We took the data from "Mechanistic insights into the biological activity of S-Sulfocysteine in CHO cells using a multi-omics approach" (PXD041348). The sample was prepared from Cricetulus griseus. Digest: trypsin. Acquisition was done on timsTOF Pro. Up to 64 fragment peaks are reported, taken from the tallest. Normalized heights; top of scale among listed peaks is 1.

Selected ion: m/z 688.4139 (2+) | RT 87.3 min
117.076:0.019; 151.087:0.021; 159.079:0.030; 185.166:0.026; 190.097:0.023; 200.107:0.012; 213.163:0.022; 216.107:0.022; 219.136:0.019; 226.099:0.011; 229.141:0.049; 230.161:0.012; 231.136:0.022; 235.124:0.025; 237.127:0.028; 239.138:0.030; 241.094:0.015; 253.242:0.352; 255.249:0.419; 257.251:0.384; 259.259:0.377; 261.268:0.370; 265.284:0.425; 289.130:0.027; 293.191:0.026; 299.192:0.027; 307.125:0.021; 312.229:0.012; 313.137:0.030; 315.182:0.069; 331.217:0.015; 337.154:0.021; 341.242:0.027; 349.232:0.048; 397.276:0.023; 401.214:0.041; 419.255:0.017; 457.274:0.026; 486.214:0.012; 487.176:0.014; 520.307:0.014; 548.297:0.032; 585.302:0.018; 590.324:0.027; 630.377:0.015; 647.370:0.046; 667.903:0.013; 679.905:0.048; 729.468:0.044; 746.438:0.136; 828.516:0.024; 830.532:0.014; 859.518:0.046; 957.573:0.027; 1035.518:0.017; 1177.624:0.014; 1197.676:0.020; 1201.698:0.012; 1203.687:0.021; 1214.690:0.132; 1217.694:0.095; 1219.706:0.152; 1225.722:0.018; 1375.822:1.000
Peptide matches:
1) (+304.21)-NEVVIVSGVR 0.80
2) none of these 0.20
What each peak is: 401.214 [y4-NH3], 419.255 [b1], 520.307 [a2], 548.297 [b2], 647.370 [b3], 679.905 [p-NH3²⁺], 729.468 [y7], 746.438 [b4], 828.516 [y8], 859.518 [b5], 957.573 [y9], 1201.698 [b9], 1375.822 [p]